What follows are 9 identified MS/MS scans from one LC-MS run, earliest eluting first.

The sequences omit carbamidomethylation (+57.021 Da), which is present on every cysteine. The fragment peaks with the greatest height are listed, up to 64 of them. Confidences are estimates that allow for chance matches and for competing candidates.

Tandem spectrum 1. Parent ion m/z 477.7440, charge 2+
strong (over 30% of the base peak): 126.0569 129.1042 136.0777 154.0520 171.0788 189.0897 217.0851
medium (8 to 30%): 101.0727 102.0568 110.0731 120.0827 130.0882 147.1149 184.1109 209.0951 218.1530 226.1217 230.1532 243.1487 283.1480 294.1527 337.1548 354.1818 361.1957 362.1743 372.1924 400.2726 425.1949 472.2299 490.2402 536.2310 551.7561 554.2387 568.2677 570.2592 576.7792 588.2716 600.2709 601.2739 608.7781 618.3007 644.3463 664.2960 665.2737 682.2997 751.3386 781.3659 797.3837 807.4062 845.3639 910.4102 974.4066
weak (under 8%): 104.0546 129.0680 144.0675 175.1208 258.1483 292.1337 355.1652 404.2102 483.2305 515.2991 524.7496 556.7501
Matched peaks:
175.1208	y1
400.2726	y3
515.2991	y4
258.1483	y4++
644.3463	y5
807.4062	y6
404.2102	y6++
283.1480	a2
102.0568	imm(E)
120.0827	imm(F)
136.0777	imm(Y)
Peptide matches:
1. FYEDPKR (confidence 0.95)
Modifications: none
Molecular formula: C44H63N11O13
Bond coverage: 5 of 6
Another precursor seems to contribute: SENKEYQEMM[+15.9949]K [z=3] - y1 147.1149, b2 217.0851, y2 294.1527, y3 425.1949, y4 554.2387, b5 588.2716, y5 682.2997, b6 751.3386, y6 845.3639, y7 974.4066

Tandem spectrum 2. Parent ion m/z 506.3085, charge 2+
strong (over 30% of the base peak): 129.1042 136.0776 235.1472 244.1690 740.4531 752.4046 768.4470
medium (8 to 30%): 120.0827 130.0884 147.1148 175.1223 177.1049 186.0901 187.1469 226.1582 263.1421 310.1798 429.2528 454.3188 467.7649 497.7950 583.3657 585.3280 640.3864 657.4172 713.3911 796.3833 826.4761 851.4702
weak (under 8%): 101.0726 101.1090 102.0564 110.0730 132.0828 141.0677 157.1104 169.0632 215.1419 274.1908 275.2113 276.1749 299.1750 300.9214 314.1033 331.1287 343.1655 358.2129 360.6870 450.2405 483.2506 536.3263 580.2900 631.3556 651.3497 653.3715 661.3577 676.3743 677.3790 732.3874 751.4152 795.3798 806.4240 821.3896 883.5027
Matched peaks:
147.1148	y1
244.1690	y2
429.2528	y4
454.3188	b4
583.3657	b5
640.3864	b6
768.4470	b7
129.1042	y1-H2O
130.0884	y1-NH3
226.1582	y2-H2O
653.3715	y6-H2O
751.4152	b7-NH3
740.4531	a7
497.7950	precursor-NH3++
101.0726	imm(Q)
101.1090	imm(K)
102.0564	imm(E)
Peptide matches:
1. RIAIEGQPK (confidence 0.99)
Modifications: none
Molecular formula: C44H78N14O13
Bond coverage: 5 of 8

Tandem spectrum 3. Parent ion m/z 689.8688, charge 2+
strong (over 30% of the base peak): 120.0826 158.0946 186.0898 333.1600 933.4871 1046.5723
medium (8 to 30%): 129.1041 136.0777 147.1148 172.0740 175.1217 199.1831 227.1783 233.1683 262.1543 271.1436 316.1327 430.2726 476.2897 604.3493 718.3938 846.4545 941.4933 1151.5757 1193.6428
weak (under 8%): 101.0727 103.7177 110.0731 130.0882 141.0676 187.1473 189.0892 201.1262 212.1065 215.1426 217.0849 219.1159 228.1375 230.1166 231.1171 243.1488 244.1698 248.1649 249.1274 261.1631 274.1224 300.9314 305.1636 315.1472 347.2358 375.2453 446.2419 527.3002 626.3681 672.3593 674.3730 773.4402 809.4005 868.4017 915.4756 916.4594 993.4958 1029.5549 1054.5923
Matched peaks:
175.1217	y1
262.1543	y2
476.2897	y4
604.3493	y5
718.3938	y6
846.4545	y7
933.4871	y8
1046.5723	y9
1193.6428	y10
186.0898	b2
333.1600	b3
446.2419	b4
915.4756	y8-H2O
916.4594	y8-NH3
1029.5549	y9-NH3
315.1472	b3-H2O
316.1327	b3-NH3
158.0946	a2
305.1636	a3
187.1473	internal-TL-CO
201.1262	internal-LS
212.1065	internal-QT-H2O
215.1426	internal-TL
219.1159	internal-AF
230.1166	internal-QT
233.1683	internal-FL-CO
261.1631	internal-FL
101.0727	imm(Q)
120.0826	imm(F)
Peptide matches:
1. NAFLSQNQTLSR (confidence 0.99)
Modifications: none
Molecular formula: C58H95N19O20
Bond coverage: 9 of 11

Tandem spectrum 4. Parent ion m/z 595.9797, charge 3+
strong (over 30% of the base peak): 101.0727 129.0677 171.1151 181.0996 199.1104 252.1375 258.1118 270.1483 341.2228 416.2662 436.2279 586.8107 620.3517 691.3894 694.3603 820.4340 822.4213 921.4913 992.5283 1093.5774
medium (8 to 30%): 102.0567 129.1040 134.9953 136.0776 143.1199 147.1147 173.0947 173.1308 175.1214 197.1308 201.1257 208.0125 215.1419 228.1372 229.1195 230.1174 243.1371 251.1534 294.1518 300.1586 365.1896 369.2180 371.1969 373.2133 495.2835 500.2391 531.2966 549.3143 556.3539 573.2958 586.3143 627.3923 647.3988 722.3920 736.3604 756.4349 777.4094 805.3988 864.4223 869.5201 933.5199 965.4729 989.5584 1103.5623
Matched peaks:
147.1147	y1
373.2133	y3
573.2958	y5
736.3604	y6
864.4223	y7
965.4729	y8
251.1534	b2
722.3920	b6
129.1040	y1-H2O
101.0727	imm(Q)
102.0567	imm(E)
136.0776	imm(Y)
Peptide matches:
1. IHLETQVTQYAEPEK (confidence 0.90)
Modifications: none
Molecular formula: C79H124N20O27
Bond coverage: 8 of 14
Another precursor seems to contribute: GAELEAAIAAM[+15.9949]K [z=2] - b2 129.0677, b3 258.1118, y2 294.1518, y3 365.1896, b4 371.1969, y4 436.2279, b5 500.2391, y5 549.3143, y6 620.3517, y7 691.3894, y8 820.4340, y9 933.5199

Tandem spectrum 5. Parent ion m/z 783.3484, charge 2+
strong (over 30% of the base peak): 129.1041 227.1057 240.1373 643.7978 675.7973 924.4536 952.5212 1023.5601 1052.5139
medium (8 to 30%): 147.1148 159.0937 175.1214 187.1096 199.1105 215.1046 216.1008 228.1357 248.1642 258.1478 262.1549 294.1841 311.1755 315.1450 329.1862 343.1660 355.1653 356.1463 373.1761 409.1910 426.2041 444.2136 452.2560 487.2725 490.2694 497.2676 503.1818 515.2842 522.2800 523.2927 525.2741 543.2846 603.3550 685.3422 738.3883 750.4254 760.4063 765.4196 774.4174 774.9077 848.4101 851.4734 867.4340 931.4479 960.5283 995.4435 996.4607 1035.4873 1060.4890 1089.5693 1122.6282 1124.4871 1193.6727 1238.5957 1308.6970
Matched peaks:
175.1214	y1
262.1549	y2
409.1910	y3
522.2800	y4
685.3422	y5
848.4101	y6
215.1046	b2
187.1096	a2
Peptide matches:
1. VDDEQMYYLM[+15.9949]SR (confidence 0.90)
Modifications: oxidation on M10
Molecular formula: C66H100N16O24S2
Bond coverage: 7 of 11
Another precursor seems to contribute: EKDAVATTFLNQTK [z=2] - y1 147.1148, y2 248.1642, b2 258.1478, b3 373.1761, b4 444.2136, y4 490.2694, b5 543.2846, y5 603.3550, y6 750.4254, y7 851.4734, y8 952.5212, y9 1023.5601, y10 1122.6282, y11 1193.6727, y12 1308.6970

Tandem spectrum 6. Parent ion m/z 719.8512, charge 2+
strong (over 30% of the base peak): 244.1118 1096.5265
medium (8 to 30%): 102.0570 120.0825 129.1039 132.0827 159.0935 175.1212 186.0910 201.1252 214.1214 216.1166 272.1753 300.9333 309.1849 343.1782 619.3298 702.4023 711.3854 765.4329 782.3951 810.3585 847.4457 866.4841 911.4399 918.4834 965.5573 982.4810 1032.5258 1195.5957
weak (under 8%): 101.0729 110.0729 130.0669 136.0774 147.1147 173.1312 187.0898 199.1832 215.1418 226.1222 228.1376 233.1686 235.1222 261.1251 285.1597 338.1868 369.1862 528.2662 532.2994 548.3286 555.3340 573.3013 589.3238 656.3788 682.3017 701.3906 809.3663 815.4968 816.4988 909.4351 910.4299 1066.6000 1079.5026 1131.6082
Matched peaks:
175.1212	y1
272.1753	y2
532.2994	y4
619.3298	y5
782.3951	y6
911.4399	y7
982.4810	y8
1096.5265	y9
1195.5957	y10
244.1118	b2
343.1782	b3
528.2662	b5
555.3340	y5-CH4SO
847.4457	y7-CH4SO
918.4834	y8-CH4SO
1032.5258	y9-CH4SO
1079.5026	y9-NH3
216.1166	a2
186.0910	internal-NA
214.1214	internal-VN
285.1597	internal-VNA
102.0570	imm(E)
136.0774	imm(Y)
159.0935	imm(W)
Peptide matches:
1. GWVNAEYSM[+15.9949]LPR (confidence 0.99)
Modifications: oxidation on M9
Molecular formula: C64H95N17O19S
Bond coverage: 9 of 11

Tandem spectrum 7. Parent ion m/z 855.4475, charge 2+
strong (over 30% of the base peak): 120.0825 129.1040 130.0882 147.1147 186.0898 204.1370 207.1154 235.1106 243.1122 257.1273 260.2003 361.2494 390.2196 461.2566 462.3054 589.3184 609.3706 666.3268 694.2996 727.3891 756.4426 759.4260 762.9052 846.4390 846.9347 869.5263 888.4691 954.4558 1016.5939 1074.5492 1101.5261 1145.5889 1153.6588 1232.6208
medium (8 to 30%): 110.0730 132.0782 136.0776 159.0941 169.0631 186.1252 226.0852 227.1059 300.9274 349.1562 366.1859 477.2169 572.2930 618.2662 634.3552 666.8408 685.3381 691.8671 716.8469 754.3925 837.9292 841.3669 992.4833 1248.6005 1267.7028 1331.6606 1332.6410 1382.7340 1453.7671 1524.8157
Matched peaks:
147.1147	y1
260.2003	y2
361.2494	y3
609.3706	y5
756.4426	y6
869.5263	y7
1016.5939	y8
1153.6588	y9
1267.7028	y10
634.3552	y10++
1382.7340	y11
691.8671	y11++
1453.7671	y12
727.3891	y12++
1524.8157	y13
762.9052	y13++
186.0898	b2
257.1273	b3
694.2996	b7
841.3669	b8
954.4558	b9
1101.5261	b10
1248.6005	b11
129.1040	y1-H2O
130.0882	y1-NH3
754.3925	y13-NH3++
169.0631	b2-NH3
666.3268	b12-H2O++
716.8469	b13-H2O++
846.4390	precursor-H2O++
846.9347	precursor-NH3++
110.0730	imm(H)
120.0825	imm(F)
Peptide matches:
1. GQAADNHFLFFTTLK (confidence 0.99)
Modifications: none
Molecular formula: C80H116N20O22
Bond coverage: 13 of 14
Another precursor seems to contribute: SFNQSAWEGLQAWGK [z=2] - y2 204.1370, b2 235.1106, b3 349.1562, y3 390.2196, y4 461.2566, b4 477.2169, y5 589.3184, y7 759.4260, y8 888.4691, y9 1074.5492, y10 1145.5889, y11 1232.6208

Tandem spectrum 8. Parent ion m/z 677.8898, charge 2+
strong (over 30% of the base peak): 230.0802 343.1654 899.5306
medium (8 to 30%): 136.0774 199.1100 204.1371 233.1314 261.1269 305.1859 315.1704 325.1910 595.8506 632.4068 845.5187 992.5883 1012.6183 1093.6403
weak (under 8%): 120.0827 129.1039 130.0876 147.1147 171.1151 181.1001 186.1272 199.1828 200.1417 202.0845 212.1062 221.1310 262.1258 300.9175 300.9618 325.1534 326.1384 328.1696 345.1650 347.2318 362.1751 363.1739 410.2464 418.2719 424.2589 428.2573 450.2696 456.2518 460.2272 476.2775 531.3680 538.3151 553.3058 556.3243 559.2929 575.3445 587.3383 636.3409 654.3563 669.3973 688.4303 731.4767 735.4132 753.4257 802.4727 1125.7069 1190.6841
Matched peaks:
147.1147	y1
347.2318	y3
476.2775	y4
575.3445	y5
688.4303	y6
802.4727	y7
899.5306	y8
450.2696	y8++
1012.6183	y9
1125.7069	y10
230.0802	b2
343.1654	b3
456.2518	b4
553.3058	b5
129.1039	y1-H2O
130.0876	y1-NH3
325.1534	b3-H2O
326.1384	b3-NH3
202.0845	a2
315.1704	a3
428.2573	a4
212.1062	internal-PN
325.1910	internal-IPN
424.2589	internal-PNLV
654.3563	internal-PNLVET
Peptide matches:
1. NDLIPNLVETVK (confidence 0.99)
Modifications: none
Molecular formula: C60H103N15O20
Bond coverage: 9 of 11

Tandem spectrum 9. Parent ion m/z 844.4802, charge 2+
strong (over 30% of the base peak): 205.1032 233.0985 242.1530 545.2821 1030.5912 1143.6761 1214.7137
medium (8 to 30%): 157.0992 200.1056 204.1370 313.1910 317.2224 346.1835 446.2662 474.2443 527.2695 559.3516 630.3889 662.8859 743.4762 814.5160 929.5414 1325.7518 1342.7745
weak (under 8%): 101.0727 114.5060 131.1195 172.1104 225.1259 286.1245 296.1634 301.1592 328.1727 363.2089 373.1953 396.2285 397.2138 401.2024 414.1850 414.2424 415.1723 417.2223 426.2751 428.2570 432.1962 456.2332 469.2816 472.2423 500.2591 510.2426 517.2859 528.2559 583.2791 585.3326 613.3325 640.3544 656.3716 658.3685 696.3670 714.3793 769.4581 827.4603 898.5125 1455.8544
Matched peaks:
204.1370	y2
317.2224	y3
446.2662	y4
559.3516	y5
630.3889	y6
743.4762	y7
814.5160	y8
929.5414	y9
1030.5912	y10
1143.6761	y11
1214.7137	y12
1342.7745	y13
1455.8544	y14
233.0985	b2
346.1835	b3
474.2443	b4
545.2821	b5
658.3685	b6
428.2570	y4-H2O
1325.7518	y13-NH3
662.8859	y13-H2O++
328.1727	b3-H2O
456.2332	b4-H2O
527.2695	b5-H2O
528.2559	b5-NH3
640.3544	b6-H2O
205.1032	a2
517.2859	a5
172.1104	internal-QA-CO
200.1056	internal-QA
242.1530	internal-IQ
313.1910	internal-IQA
373.1953	internal-MIQ
414.2424	internal-QAIT
426.2751	internal-IQAI
101.0727	imm(Q)
Peptide matches:
1. TMIQAITDALALELGK (confidence 0.99)
Modifications: none
Molecular formula: C74H130N18O24S
Bond coverage: 13 of 15

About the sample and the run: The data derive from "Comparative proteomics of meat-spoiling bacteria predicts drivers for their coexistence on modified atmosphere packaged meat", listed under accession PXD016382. Sample details: material: bacterial cells; medium: meat simulation medium; time: exponential growth phase. Digestion of the proteins employed trypsin. Fragment spectra were generated by HCD and measured on Q Exactive HF-X.